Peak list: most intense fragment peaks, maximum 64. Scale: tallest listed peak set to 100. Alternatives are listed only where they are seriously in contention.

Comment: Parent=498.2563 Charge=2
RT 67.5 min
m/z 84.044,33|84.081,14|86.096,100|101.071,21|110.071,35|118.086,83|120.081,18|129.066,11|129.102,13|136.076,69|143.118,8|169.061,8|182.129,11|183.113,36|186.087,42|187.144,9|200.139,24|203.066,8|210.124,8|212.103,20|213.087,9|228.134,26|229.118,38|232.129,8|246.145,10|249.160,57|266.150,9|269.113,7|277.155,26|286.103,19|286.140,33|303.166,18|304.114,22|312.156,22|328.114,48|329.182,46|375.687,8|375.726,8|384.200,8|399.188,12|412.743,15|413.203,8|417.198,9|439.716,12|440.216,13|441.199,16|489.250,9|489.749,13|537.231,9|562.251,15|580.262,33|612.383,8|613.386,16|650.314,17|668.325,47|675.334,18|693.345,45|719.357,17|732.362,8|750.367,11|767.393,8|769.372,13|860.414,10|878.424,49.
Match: YISDTLGQV [0.99]
PTMs: none | Formula: C44H70N10O16 | Monoisotopic mass: 994.4971 Da | Explained intensity: 56% | Bond coverage: 5 of 8 | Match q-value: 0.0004 | Order not fixed by the main ion series: Y1-I2, S3-T5
Identified fragments: y1 118.086, y2 246.145, y3 303.166, y7 719.357, b2 277.155, b5 580.262, b6 693.345, b7 750.367, b8 878.424, y2-NH3 229.118, y3-NH3 286.140, b5-H2O 562.251, b6-H2O 675.334, b7-H2O 732.362, b8-H2O 860.414, a2 249.160, prec-H2O 2+ 489.250, internal GQ 186.087, internal SD 203.066, internal SDT-H2O 286.103, internal SDT 304.114, internal ISDT 417.198, Q-NH3 immonium 84.044, L/I immonium 86.096, Q immonium 101.071, Y immonium 136.076
Looks chimeric with: QVPDDLPNV/2 at m/z 498.75, with b2 228.134, y2 232.129, y3 329.182, b4 440.216, b6 668.325, y7 769.372

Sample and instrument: The biological source of the sample is Homo sapiens. Experimental condition: run type: fraction series; strain: SK-N-MC expressing HLA-A*02:01; material: cells; health: Ewing sarcoma; treatment: interferon gamma; dose: 100 IU/mL; time: 24 h; extract: HLA class I peptides (bb7.2 immunoprecipitation); fraction: 7. Digestion protocol: none (no protease). Spectra were acquired by HCD fragmentation; the instrument was Orbitrap Fusion.